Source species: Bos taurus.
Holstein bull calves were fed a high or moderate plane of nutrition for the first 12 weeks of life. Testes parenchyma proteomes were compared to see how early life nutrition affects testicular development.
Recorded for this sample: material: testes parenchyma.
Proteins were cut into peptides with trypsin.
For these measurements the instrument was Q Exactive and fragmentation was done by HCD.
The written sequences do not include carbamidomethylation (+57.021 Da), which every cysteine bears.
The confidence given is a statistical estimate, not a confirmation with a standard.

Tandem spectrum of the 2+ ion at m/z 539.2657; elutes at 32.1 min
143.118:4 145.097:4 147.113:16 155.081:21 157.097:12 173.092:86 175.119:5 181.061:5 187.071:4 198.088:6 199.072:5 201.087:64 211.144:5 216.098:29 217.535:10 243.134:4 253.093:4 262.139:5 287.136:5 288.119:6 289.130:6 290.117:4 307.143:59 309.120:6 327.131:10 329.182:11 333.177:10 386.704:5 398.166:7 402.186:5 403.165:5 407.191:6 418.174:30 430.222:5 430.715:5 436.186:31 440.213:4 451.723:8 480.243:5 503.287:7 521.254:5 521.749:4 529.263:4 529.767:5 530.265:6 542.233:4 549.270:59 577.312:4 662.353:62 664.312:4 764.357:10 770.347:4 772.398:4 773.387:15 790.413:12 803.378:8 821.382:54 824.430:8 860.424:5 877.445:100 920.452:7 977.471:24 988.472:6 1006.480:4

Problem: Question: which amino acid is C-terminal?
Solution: Residue: lysine (K).

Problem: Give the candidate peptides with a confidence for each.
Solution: AESQLLECK
Assignment confidence: 99%

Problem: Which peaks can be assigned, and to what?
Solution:
mz,ion
877.445,y7
173.092,a2
201.087,b2
662.353,y5
307.143,y2
549.270,y4
436.186,y3
418.174,y3-H2O
216.098,int(SQ)
147.113,y1
773.387,y6-NH3
790.413,y6
329.182,int(SQL)
398.166,b4-H2O
988.472,y8-H2O
288.119,b3
198.088,int(SQ-H2O)
530.265,prec-H2O 2+
430.222,y7-H2O 2+
386.704,y6-H2O 2+
860.424,y7-NH3
430.715,y7-NH3 2+
403.165,int(LEC)
529.263,b5
243.134,int(LE)
772.398,y6-H2O
1006.480,y8
290.117,y2-NH3

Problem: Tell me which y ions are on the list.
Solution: y1, y2, y3, y4, y5, y6, y7 and y8.

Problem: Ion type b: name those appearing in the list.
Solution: b2, b3 and b5.